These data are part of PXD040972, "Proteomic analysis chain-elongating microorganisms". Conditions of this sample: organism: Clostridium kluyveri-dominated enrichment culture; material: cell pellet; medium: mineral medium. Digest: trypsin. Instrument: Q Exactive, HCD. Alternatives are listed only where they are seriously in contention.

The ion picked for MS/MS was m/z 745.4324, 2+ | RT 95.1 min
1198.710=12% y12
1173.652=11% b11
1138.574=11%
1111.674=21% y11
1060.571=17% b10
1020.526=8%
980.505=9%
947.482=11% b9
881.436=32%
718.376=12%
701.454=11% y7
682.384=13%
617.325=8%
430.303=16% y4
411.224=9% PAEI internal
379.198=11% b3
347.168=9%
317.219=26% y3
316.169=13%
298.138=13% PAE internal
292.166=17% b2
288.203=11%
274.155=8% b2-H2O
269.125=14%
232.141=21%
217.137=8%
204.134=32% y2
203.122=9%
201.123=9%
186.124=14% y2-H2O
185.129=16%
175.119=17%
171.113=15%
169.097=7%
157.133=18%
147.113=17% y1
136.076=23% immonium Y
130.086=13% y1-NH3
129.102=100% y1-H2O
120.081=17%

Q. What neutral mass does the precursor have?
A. Evaluating 2 × (m/z − 1.00728) gives 1488.850 Da.

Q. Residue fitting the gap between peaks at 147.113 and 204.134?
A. For a gap of 57.021, the match is glycine (G), with residue mass 57.021.

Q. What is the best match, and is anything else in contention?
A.
- KYSPAEISAIILGK - high

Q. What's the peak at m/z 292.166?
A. Peak at m/z 292.166, assigned b2: the first 2 residues (KY), charge 1+.

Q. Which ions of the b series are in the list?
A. b2, b3, b9, b10 and b11.

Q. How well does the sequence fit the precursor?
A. Error in ppm: -3.3 (calculated m/z 745.4349).

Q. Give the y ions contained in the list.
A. y1, y2, y3, y4, y7, y11 and y12.